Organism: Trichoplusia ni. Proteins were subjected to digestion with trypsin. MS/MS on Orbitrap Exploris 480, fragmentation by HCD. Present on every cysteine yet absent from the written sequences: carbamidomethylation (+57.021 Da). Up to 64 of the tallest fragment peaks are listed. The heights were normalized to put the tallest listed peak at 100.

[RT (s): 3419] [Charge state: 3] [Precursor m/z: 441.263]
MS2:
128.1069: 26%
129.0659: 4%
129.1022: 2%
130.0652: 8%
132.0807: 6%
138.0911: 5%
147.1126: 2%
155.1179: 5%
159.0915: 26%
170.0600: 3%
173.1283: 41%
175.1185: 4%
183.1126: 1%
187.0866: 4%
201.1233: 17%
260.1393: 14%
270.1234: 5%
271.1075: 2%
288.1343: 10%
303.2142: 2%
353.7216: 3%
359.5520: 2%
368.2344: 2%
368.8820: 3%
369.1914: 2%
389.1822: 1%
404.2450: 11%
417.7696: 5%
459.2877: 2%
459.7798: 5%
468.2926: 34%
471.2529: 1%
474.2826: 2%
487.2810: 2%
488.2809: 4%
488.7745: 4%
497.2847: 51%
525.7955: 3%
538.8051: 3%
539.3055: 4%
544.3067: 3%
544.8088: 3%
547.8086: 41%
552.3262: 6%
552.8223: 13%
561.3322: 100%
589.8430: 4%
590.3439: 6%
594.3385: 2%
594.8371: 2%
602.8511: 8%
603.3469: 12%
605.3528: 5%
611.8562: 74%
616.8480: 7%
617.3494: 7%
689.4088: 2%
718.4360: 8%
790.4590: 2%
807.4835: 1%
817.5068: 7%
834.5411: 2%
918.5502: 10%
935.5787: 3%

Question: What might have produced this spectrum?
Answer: VTWTVLYRRK - very high, 99%

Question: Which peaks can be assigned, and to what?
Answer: y1+ at 147.1126; y2+ at 303.2142; y5++ at 368.2344; y6++ at 417.7696; y7+ at 935.5787; y7++ at 468.2926; y8++ at 561.3322; y9++ at 611.8562; b2+ at 201.1233; y1-H2O+ at 129.1022; y4-NH3+ at 605.3528; y5-NH3+ at 718.4360; y6-NH3+ at 817.5068; y7-NH3+ at 918.5502; y7-H2O++ at 459.2877; y7-NH3++ at 459.7798; y8-H2O++ at 552.3262; y8-NH3++ at 552.8223; y9-H2O++ at 602.8511; y9-NH3++ at 603.3469; b2-H2O+ at 183.1126; b3-H2O+ at 369.1914; a2+ at 173.1283; internal-TW-CO at 260.1393; internal-TW-H2O at 270.1234; internal-TW at 288.1343; internal-TWT at 389.1822; Imm-W at 159.0915

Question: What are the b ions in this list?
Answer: b2.